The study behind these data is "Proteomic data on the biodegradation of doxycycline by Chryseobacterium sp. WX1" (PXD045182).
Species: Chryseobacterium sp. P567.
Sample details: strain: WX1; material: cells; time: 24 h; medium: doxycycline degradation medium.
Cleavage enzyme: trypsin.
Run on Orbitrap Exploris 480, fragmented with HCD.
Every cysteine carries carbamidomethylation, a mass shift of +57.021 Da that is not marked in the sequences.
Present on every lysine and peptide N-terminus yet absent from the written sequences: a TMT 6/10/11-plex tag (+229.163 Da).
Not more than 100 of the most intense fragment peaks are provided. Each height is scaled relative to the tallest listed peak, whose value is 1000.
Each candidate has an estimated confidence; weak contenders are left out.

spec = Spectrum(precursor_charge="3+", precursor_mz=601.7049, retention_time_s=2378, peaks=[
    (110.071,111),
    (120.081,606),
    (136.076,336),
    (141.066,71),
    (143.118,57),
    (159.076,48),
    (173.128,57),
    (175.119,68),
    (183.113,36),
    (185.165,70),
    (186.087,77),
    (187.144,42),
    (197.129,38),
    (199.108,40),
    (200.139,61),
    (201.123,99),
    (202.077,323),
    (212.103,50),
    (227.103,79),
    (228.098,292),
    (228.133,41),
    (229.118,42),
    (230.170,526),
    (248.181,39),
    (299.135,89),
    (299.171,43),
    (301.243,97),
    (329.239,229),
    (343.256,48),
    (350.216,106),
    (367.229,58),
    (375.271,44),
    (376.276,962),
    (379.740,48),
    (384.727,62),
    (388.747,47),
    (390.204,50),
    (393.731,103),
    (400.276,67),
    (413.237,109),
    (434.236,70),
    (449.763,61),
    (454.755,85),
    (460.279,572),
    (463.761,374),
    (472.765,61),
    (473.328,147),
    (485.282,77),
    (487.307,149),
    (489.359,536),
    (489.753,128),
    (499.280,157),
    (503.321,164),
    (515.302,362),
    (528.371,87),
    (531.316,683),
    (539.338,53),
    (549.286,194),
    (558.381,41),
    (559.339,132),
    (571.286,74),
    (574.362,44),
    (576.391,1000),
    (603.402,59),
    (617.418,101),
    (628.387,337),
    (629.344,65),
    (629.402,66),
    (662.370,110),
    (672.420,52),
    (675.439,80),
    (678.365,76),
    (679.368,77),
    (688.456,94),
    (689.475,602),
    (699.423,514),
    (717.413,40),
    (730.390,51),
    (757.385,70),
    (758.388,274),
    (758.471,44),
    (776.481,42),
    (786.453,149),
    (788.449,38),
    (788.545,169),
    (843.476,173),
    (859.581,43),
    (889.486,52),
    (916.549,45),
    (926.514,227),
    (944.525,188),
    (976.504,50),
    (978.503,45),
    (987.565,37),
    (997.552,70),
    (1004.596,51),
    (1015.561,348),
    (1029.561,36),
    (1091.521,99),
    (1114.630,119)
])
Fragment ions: 230.170 -> whole tag, 343.256 -> b_1, 376.276 -> y_1, 400.276 -> b_2, 487.307 -> a_3, 489.359 -> y_2, 515.302 -> b_3, 558.381 -> y_3-H2O, 576.391 -> y_3, 628.387 -> b_4, 689.475 -> y_4, 699.423 -> b_5, 786.453 -> b_6, 788.545 -> y_5, 843.476 -> b_7, 859.581 -> y_6, 926.514 -> b_8-H2O, 944.525 -> b_8, 987.565 -> a_9, 997.552 -> b_9-H2O, 1015.561 -> b_9, 1114.630 -> b_10
Best candidate: LGDLASGTAVISLK, 0.50; or LGDIASGTAVISLK, 0.50
Neutral mass: 1802.093 Da